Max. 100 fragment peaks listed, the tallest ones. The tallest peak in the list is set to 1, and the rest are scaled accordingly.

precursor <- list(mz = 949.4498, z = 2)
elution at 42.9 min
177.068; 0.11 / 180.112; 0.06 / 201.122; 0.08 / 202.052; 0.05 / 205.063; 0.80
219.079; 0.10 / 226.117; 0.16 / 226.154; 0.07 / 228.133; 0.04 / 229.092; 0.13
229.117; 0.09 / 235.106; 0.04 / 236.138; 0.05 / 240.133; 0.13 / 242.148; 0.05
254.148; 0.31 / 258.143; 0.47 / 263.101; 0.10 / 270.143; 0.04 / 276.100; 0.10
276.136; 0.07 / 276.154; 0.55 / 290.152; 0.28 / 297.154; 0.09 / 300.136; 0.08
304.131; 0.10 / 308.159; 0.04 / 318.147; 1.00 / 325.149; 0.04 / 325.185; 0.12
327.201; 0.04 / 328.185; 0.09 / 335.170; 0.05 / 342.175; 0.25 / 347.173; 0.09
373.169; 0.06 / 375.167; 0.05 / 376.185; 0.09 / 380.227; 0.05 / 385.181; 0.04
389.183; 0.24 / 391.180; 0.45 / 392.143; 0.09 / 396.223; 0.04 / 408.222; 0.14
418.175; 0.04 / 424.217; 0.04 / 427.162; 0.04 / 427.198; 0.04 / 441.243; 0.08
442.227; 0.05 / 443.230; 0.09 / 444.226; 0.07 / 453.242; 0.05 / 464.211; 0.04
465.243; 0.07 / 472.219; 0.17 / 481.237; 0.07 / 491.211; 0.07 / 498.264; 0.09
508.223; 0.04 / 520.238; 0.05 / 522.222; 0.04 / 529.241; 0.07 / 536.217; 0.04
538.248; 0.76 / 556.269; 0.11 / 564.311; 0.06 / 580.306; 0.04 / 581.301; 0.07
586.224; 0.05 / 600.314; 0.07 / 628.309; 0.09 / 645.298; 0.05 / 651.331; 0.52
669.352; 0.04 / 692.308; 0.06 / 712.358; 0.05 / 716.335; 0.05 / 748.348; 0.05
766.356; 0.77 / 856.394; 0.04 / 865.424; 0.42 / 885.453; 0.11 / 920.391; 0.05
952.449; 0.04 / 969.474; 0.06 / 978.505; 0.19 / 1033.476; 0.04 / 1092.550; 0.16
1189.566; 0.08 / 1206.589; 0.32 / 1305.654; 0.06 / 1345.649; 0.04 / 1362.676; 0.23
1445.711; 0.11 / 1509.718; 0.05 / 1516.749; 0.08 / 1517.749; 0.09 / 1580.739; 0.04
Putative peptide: M(ox)GLAM(ox)GVNNLVDIFDEK
Certainty: 99%
Could also be: -
Formula: C81H132N20O28S2
Monoisotopic mass: 1896.8961 Da
Precursor mass error: -5.8 ppm
Intensity explained: 81%
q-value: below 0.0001
Taxon: Flavobacterium johnsoniae
Fragment assignments: [(177.068, "a2"), (201.122, "internal DI-CO"), (205.063, "b2"), (219.079, "internal AM(ox)"), (228.133, "internal NL"), (229.092, "internal NN"), (229.117, "internal DI"), (235.106, "internal FD-CO"), (242.148, "internal GLA"), (254.148, "b3-CH4SO"), (258.143, "y2-H2O"), (263.101, "internal FD"), (276.100, "internal AM(ox)G"), (276.154, "y2"), (290.152, "a3"), (300.136, "b3-H2O"), (304.131, "internal M(ox)GV"), (318.147, "b3"), (325.185, "b4-CH4SO"), (327.201, "internal NLV"), (328.185, "internal LVD"), (342.175, "internal NNL"), (373.169, "y3-H2O"), (375.167, "internal AM(ox)GV"), (376.185, "internal DIF"), (385.181, "internal GVNN"), (389.183, "b4"), (391.180, "y3"), (392.143, "internal FDE"), (418.175, "internal M(ox)GVN"), (441.243, "internal VNNL"), (442.227, "internal NLVD"), (472.219, "b5-CH4SO"), (491.211, "internal DIFD"), (508.223, "a5"), (520.238, "y4-H2O"), (529.241, "b6-CH4SO"), (536.217, "b5"), (538.248, "y4"), (628.309, "b7-CH4SO"), (651.331, "y5"), (692.308, "b7"), (748.348, "y6-H2O"), (766.356, "y6"), (856.394, "b9-CH4SO"), (865.424, "y7"), (920.391, "b9"), (969.474, "b10-CH4SO"), (978.505, "y8"), (1033.476, "b10"), (1092.550, "y9"), (1189.566, "y10-NH3"), (1206.589, "y10"), (1305.654, "y11"), (1345.649, "y12-NH3"), (1362.676, "y12"), (1445.711, "y13-CH4SO"), (1509.718, "y13"), (1516.749, "y14-CH4SO"), (1517.749, "y14-CH4SO M+1")]

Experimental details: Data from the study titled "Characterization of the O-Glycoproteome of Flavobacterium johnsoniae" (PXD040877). The sample was obtained from Flavobacterium johnsoniae UW101. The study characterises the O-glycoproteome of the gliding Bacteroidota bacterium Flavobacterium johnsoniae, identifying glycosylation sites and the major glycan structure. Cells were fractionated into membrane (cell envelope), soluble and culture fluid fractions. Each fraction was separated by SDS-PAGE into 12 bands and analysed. Recorded for this sample: strain: UW101; material: soluble fraction; extract: SDS-PAGE gel bands, trypsin digest. Proteolysis: trypsin. The instrument in this experiment was Orbitrap Fusion Lumos.